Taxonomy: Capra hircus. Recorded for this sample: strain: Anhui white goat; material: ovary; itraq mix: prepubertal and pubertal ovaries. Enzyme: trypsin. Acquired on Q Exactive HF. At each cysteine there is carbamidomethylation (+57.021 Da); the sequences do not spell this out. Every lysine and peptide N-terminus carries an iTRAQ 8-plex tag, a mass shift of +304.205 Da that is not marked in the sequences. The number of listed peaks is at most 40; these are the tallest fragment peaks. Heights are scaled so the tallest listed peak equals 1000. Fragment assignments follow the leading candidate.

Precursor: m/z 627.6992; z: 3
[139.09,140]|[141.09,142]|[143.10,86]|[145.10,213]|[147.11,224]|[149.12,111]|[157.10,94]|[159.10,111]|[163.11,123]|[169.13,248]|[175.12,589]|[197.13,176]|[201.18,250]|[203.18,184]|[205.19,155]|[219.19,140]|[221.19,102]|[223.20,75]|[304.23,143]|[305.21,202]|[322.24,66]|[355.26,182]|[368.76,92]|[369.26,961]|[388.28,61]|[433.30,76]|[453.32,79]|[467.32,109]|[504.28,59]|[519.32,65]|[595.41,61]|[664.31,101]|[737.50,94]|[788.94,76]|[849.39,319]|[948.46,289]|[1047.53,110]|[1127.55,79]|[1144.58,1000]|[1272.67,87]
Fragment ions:
175.12  y1 +R
504.28  y4 +TID
664.31  y5 +C
849.39  y7 +GQ
948.46  y8 +V
1047.53  y9 +V
1144.58  y10 +P
369.26  b1++ +K
467.32  b3++ +PV
1127.55  y10-NH3
157.10  VG internal
169.13  PV-CO internal
197.13  PV internal
Best match: KPVVGQCTIDR (prob. 0.99)
Modifications: only the fixed ones; Calculated mass: 1880.0763 Da; Mass error: -0.3 ppm; Intensity explained: 55%; Cleavages seen: 7 of 10